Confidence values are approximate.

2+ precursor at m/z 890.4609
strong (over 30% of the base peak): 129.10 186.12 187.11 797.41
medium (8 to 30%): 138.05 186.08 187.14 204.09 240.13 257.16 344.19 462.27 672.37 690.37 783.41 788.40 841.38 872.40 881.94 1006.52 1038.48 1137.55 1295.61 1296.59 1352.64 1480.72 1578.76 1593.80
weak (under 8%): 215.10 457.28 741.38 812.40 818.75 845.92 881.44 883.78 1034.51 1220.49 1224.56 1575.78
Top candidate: VDSTGKGTYEVSAGKIPA (confidence 0.99)
Molecular formula: C77H126N20O28
Calculated mass: 1778.9050 Da
Precursor mass error: +1.2 ppm
Cleavages seen: 9 of 17
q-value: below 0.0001
Source protein: Uncharacterized protein (A0A7M7LM08)
Protein positions: 461-478
Species: Nasonia vitripennis
Measured neutral mass: 1778.907 Da
Order taken from the database: V1-D2, S3-E10
Fragment matches:
ion	m/z
y2	187.11
y16^2	783.41
b2	215.10
b10	1038.48
b11	1137.55
b12	1224.56
b13	1295.61
b14	1352.64
b15	1480.72
b16	1593.80
b16^2	797.41
b17^2	845.92
b16-H2O	1575.78
b16-H2O^2	788.40
prec-H2O^2	881.44
prec-NH3^2	881.94
int(GK)	186.12
int(AGK)	257.16
int(TGKG)	344.19

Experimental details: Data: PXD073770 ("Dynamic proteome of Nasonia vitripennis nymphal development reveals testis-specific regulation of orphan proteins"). Sample origin: Nasonia vitripennis. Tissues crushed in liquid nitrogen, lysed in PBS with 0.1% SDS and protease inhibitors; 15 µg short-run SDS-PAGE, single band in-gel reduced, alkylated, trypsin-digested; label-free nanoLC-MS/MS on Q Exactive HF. The peptides result from digestion with trypsin. The measurements were made on Q Exactive HF.